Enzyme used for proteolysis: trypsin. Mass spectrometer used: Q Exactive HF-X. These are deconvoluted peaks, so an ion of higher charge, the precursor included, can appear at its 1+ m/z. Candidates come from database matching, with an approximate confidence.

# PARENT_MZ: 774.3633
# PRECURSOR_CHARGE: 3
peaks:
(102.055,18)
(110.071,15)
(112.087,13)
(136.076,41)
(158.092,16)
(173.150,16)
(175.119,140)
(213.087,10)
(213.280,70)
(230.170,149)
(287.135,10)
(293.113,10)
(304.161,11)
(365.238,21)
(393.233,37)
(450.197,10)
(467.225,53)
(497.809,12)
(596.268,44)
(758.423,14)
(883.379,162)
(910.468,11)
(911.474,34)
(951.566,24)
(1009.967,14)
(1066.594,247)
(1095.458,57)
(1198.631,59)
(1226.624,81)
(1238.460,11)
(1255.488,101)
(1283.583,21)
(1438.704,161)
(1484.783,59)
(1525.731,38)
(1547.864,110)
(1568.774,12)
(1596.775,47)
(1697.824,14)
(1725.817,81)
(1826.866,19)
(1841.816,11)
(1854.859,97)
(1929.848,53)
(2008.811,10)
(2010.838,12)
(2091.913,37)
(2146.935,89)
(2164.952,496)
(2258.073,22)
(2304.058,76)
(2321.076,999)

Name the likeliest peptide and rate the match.
[TMT6plex]-YSNK[TMT6plex]DC[Carbamidomethyl]PDSAEEYER - firm

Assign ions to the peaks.
175.119 = y1, 304.161 = y2, 467.225 = y3, 596.268 = y4, 883.379 = y7, 1095.458 = y9, 1255.488 = y10, 1841.816 = y13, 393.233 = b1, 951.566 = b4, 1066.594 = b5, 1226.624 = b6, 1438.704 = b8, 1525.731 = b9, 1596.775 = b10, 1725.817 = b11, 1854.859 = b12, 158.092 = y1-NH3, 287.135 = y2-NH3, 450.197 = y3-NH3, 1238.460 = y10-NH3, 365.238 = a1, 1198.631 = a6, 1568.774 = a10, 1697.824 = a11, 1826.866 = a12, 2321.076 = precursor, 213.087 = internal-PD, 293.113 = internal-EY, 102.055 = imm E, 112.087 = imm R-NH3, 136.076 = imm Y, 230.170 = whole tag

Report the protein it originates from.
Cytoplasmic FMR1-interacting protein 1 (CYFIP1, Q7L576), residues 423 to 437.

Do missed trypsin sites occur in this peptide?
missed=1; after K4.

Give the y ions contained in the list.
y1, y2, y3, y4, y7, y9, y10 and y13.

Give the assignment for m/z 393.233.
The identity of the m/z 393.233 peak is b1: the first residue (Y), charge 1+.